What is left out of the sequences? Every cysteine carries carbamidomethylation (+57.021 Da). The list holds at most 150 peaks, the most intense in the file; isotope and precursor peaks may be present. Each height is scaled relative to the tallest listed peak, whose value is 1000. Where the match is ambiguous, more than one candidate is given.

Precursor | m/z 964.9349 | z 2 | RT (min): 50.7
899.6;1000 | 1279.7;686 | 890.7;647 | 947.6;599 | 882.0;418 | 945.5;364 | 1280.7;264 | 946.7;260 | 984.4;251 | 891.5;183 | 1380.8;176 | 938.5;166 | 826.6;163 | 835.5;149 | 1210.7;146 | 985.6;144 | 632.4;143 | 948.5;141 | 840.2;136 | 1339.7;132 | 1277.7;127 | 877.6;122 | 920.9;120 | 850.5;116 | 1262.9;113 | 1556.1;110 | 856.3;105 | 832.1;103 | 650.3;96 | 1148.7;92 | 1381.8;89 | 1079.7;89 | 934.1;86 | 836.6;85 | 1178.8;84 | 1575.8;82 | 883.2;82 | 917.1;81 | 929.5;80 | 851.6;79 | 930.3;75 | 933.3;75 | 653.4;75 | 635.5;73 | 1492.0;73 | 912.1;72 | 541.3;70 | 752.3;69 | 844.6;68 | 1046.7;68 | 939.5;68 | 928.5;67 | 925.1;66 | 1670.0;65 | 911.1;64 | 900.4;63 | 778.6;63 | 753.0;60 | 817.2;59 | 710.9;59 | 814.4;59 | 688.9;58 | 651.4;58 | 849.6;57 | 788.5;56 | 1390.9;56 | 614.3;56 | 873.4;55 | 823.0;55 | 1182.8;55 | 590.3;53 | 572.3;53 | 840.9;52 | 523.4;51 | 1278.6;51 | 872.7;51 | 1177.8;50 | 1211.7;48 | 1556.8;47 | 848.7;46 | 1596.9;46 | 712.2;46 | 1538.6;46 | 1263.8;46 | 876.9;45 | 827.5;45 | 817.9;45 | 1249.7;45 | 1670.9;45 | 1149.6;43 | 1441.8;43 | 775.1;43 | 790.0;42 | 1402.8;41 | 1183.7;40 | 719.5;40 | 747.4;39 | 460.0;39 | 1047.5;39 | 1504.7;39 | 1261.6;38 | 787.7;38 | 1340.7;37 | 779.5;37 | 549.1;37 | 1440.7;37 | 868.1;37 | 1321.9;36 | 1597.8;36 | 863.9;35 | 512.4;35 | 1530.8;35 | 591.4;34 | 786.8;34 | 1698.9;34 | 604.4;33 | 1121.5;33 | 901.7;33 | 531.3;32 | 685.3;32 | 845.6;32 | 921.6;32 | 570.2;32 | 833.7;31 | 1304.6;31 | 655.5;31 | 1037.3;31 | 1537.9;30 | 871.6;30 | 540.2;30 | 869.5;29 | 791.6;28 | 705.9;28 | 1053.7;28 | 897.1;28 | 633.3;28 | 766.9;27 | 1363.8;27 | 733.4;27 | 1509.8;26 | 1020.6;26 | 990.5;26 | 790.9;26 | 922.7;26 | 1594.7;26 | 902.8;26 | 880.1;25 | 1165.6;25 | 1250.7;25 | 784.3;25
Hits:
1) ACTSETPK(+8)TPEETDNQL (99%)
Modifications: a heavy SILAC label on K8
Molecular formula: C71[13C]6H125N19[15N]2O34S
Calculated monoisotopic mass: 1927.8561 Da
Intensity explained: 39%
Bonds covered: 11 of 16
Protein match: Uncharacterized protein (NWMN_2243, A0A0H3KEQ5)
Protein positions: 199-215
Species: Staphylococcus aureus
Residues whose order the peaks leave open: A1-T3, K8-T9, P10-E11, D14-N15
Fragment annotation: b5-H2O+ at 531.3; y5-H2O+ at 572.3; y5+ at 590.3; b6-H2O+ at 632.4; b6-H2O+ M+1 at 633.3; b6+ at 650.3; b7+ at 747.4; b15++ at 835.5; b16-H2O++ at 890.7; b16++ at 899.6; y8-NH3+ at 928.5; y8+ at 945.5; y8+ M+1 at 946.7; b9+ at 984.4; b9+ M+1 at 985.6; b11+ at 1210.7; b11+ M+1 at 1211.7; y11+ at 1279.7; y11+ M+1 at 1280.7; b12+ at 1339.7; b12+ M+1 at 1340.7; y12+ at 1380.8; y12+ M+1 at 1381.8; b13+ at 1440.7; y13+ at 1509.8; b14-H2O+ at 1537.9; y14+ at 1596.9; y14+ M+1 at 1597.8

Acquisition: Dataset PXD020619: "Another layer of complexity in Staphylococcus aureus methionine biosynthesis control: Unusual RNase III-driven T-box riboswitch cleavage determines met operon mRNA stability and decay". Sampled organism(s): Staphylococcus aureus subsp. aureus str. Newman. enzyme=trypsin. Frag. method: CID. Fragment m/z values are accurate only to about 0.5.